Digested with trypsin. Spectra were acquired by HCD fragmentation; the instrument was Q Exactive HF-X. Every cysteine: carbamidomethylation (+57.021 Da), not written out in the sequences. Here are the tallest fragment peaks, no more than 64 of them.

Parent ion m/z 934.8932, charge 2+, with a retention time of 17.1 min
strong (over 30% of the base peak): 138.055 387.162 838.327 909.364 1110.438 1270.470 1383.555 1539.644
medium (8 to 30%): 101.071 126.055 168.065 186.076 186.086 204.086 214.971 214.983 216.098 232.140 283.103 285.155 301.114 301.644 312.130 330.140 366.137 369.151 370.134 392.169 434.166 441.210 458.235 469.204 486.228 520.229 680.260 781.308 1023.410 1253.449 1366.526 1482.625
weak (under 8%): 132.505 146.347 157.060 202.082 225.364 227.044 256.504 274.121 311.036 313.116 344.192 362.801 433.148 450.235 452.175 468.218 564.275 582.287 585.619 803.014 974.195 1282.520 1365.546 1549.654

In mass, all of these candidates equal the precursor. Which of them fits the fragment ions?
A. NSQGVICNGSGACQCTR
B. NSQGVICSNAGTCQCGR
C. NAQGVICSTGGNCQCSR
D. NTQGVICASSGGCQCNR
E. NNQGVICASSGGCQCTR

Best fit: B
The b and y ions that match come to 9 for A, 17 for B, 1 for C, 1 for D and 2 for E.

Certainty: almost certain
Peak labels:
imm Q	101.071
internal QG	186.086
b2	202.082
internal SQ	216.098
y2	232.140
internal IC	274.121
internal QGV	285.155
b3-H2O	312.130
b3-NH3	313.116
b3	330.140
b4-H2O	369.151
b4-NH3	370.134
b4	387.162
y3	392.169
internal CSNA	433.148
a5	458.235
b5-H2O	468.218
b5-NH3	469.204
b5	486.228
y4	520.229
b6-NH3	582.287
y5	680.260
y6	781.308
y7	838.327
y8	909.364
y9	1023.410
y10	1110.438
y11-NH3	1253.449
y11	1270.470
y12-H2O	1365.546
y12-NH3	1366.526
y12	1383.555
y13	1482.625
y14	1539.644